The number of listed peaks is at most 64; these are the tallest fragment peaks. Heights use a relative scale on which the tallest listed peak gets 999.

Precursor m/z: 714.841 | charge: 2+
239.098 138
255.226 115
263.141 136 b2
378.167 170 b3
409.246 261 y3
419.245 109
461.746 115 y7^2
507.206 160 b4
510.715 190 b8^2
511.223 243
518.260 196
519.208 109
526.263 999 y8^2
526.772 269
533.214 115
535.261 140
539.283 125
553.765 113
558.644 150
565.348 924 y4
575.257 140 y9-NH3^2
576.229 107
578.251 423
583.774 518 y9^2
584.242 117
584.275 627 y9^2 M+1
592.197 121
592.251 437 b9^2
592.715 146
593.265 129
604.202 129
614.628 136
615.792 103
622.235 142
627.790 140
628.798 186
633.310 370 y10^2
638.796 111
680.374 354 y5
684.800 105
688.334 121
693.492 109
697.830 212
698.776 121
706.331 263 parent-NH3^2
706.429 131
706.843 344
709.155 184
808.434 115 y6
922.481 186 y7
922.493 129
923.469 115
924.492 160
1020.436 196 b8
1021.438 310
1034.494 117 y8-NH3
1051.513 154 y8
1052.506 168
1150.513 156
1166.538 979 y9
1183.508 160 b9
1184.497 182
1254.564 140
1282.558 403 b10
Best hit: YVDENQDRYVK (99%)
Modifications: none
Chemical formula: C62H93N17O22
Calculated mass: 1427.6681 Da
Explained intensity: 55%
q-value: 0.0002
Residues the ladder does not order: none

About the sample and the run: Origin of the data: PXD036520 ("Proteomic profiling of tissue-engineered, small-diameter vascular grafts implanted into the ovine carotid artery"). Taxonomy: Ovis aries. Proteins were proteolysed with trypsin. The spectra were recorded on timsTOF Pro.